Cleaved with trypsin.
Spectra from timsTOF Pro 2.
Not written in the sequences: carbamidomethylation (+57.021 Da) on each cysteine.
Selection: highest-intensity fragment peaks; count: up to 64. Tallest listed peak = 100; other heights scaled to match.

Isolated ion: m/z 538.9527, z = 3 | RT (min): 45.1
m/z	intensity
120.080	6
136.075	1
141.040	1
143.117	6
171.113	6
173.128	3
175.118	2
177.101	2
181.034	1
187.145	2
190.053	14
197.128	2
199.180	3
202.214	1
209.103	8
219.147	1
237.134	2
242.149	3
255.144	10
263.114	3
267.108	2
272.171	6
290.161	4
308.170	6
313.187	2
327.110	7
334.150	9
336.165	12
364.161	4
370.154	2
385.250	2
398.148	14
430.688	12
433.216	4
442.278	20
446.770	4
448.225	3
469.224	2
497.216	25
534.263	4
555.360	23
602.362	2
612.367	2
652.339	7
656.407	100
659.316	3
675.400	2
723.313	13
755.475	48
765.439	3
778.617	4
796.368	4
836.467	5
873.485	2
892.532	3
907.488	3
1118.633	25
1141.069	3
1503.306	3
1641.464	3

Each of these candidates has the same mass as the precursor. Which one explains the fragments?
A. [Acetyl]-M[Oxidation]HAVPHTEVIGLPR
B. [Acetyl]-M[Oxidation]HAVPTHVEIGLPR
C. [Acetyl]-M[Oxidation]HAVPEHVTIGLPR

Final answer: C, [Acetyl]-M[Oxidation]HAVPEHVTIGLPR.

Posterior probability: 0.99
Fragment assignments: int AV-CO = 143.12; int AV = 171.11; y_1 = 175.12; b_1 = 190.05; int VP = 197.13; int HA = 209.10; int HV = 237.13; y_2-NH3 = 255.14; b_2-CH4SO = 263.11; int EH = 267.11; y_2 = 272.17; int HAV = 308.17; b_2 = 327.11; b_3-CH4SO = 334.15; int PEH = 364.16; a_3 = 370.15; y_3 = 385.25; b_3 = 398.15; b_7++ = 430.69; b_4-CH4SO = 433.22; y_4 = 442.28; y_8++ = 446.77; a_4 = 469.22; b_4 = 497.22; y_5 = 555.36; y_6 = 656.41; b_6-CH4SO = 659.32; b_6 = 723.31; y_7 = 755.48; b_7-CH4SO = 796.37; y_8 = 892.53; y_10 = 1118.63